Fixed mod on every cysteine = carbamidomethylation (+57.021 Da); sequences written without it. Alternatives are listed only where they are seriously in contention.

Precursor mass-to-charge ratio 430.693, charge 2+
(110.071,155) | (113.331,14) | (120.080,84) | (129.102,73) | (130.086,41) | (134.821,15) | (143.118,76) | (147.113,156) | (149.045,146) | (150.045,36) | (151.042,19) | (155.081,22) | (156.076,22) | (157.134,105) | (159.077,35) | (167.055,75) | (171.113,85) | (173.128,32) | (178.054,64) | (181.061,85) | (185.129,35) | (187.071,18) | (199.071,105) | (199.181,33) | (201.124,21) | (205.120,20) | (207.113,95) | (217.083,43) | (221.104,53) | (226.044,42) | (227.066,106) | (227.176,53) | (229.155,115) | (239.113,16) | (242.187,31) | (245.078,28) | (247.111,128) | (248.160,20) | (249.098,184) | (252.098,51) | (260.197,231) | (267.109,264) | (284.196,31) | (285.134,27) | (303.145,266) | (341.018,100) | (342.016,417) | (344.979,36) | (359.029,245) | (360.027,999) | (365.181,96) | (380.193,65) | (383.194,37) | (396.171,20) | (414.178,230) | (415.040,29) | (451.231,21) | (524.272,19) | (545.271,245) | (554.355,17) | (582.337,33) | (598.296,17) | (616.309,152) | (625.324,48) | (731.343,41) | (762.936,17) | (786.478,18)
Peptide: EDAIEHF
Posterior probability: 95%
Not ruled out: -
Mods: none
Explained intensity: 24%
Cleavages seen: 4 of 6
Protein's organism: Homo sapiens
Neutral mass: 859.371 Da
Order not fixed by the main ion series: I4-E5, H6-F7
Ions assigned: {"303.15": "y2", "545.27": "y4", "616.31": "y5", "731.34": "y6", "245.08": "b2", "285.13": "y2-18", "414.18": "y3-18", "598.30": "y5-18", "227.07": "b2-18", "217.08": "a2", "380.19": "int(IEH)", "451.23": "int(AIEH)", "110.07": "H immonium", "120.08": "F immonium"}

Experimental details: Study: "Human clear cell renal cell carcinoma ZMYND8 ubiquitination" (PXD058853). The sample material stems from Homo sapiens. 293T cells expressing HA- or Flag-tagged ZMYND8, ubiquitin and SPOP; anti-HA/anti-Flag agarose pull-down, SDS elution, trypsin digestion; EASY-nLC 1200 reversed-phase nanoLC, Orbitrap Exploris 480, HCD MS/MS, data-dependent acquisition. Recorded for this sample: strain: HEK293T; material: cell lysate immunoprecipitate; genotype: overexpression of tagged ZMYND8, ubiquitin and SPOP. The digestion used trypsin. Fragment peaks have been charge-reduced to 1+ wherever their charge could be determined.